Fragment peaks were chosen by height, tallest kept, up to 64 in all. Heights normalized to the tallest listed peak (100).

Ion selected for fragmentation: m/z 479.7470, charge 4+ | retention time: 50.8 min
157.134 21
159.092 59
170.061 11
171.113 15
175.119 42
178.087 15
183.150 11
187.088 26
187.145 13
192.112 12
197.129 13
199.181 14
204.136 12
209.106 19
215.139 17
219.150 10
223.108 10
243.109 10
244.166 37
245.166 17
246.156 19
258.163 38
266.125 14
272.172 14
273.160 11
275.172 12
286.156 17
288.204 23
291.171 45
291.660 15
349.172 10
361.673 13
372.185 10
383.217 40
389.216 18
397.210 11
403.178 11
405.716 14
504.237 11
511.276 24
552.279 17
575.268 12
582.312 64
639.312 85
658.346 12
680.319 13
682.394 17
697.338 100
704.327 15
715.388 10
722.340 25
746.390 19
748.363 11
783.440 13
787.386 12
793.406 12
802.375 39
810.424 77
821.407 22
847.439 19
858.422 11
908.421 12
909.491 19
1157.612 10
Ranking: {"VWAGHHATFVLDAQHAR": "confident, 99%"}
Elemental formula: C87H126N28O22
Precursor error: -0.7 ppm
Intensity explained: 44%
Bonds covered: 10 of 16
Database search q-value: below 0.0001
Order not fixed by the main ion series: V1-W2, A3-A7, T8-F9
Peak labels:
157.134 21 ?
159.092 59 immonium W
170.061 11 ?
171.113 15 ?
175.119 42 y1
178.087 15 ?
183.150 11 ?
187.088 26 ?
187.145 13 ?
192.112 12 y3²⁺
197.129 13 ?
199.181 14 ?
204.136 12 ?
209.106 19 int. HA
215.139 17 ?
219.150 10 ?
223.108 10 ?
243.109 10 ?
244.166 37 ?
245.166 17 ?
246.156 19 y2
258.163 38 a2
266.125 14 int. QH
272.172 14 ?
273.160 11 ?
275.172 12 ?
286.156 17 b2
288.204 23 ?
291.171 45 ?
291.660 15 y5²⁺
349.172 10 y6²⁺
361.673 13 ?
372.185 10 ?
383.217 40 y3
389.216 18 ?
397.210 11 ?
403.178 11 ?
405.716 14 y7²⁺
504.237 11 ?
511.276 24 y4
552.279 17 ?
575.268 12 ?
582.312 64 y5
639.312 85 ?
658.346 12 ?
680.319 13 y6-NH3
682.394 17 ?
697.338 100 y6
704.327 15 ?
715.388 10 ?
722.340 25 ?
746.390 19 ?
748.363 11 ?
783.440 13 ?
787.386 12 ?
793.406 12 y7-NH3
802.375 39 ?
810.424 77 y7
821.407 22 ?
847.439 19 ?
858.422 11 ?
908.421 12 ?
909.491 19 y8
1157.612 10 y10

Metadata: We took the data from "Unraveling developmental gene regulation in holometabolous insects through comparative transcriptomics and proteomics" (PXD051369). The origin of the sample is Bombyx mori. Experimental condition: material: whole animal; time: pupa, day 3 post-pupation; stage: pupa. Digestion was done with trypsin. MS2 spectra: HCD, acquired on Orbitrap Exploris 480.